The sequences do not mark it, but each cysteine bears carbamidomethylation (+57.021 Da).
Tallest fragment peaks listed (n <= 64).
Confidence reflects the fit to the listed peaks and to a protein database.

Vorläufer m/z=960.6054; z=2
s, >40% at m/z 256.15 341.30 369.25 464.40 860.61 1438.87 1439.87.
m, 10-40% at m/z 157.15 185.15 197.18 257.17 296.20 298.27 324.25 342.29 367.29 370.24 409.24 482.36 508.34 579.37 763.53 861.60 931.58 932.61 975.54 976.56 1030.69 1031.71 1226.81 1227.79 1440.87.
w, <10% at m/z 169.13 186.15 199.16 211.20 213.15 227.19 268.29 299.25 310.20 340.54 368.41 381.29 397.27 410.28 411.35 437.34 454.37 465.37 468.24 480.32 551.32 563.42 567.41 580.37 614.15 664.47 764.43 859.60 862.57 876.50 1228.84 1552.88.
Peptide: LAAIIPDPVVAPSIVPVLK(+8), very high, 99%
Modified residues: a heavy SILAC label on K19
Molecular formula: C86[13C]6H158N18[15N]2O23
Calculated mass: 1919.1951 Da
Error: +0.6 ppm
Bond coverage: 14 of 18
Residues whose order the peaks leave open: L1-A2, P8-V9, S13-I14, L18-K19
Peak identities: a2 = 157.15, b2 = 185.15, b3 = 256.15, y2 = 268.29, a4 = 341.30, y3 = 367.29, b4 = 369.25, b4+i = 370.24, a5 = 454.37, y4 = 464.40, y4+i = 465.37, b5 = 482.36, a6 = 551.32, y5 = 563.42, b6 = 579.37, b6+i = 580.37, y12(2+) = 614.15, y7 = 763.53, y7+i = 764.43, y17-18(2+) = 859.60, y8 = 860.61, y8+i = 861.60, y9 = 931.58, y9+i = 932.61, y10 = 1030.69, y10+i = 1031.71, y12 = 1226.81, y12+i = 1227.79, y14 = 1438.87, y14+i = 1439.87

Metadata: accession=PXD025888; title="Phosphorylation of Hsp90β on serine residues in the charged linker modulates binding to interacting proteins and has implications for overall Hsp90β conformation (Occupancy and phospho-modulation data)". Sample from Homo sapiens. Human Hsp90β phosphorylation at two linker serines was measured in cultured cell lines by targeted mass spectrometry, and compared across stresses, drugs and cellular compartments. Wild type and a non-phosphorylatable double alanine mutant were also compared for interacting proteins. Data acquired on Orbitrap Fusion. Fragment tolerance: 0.5 m/z.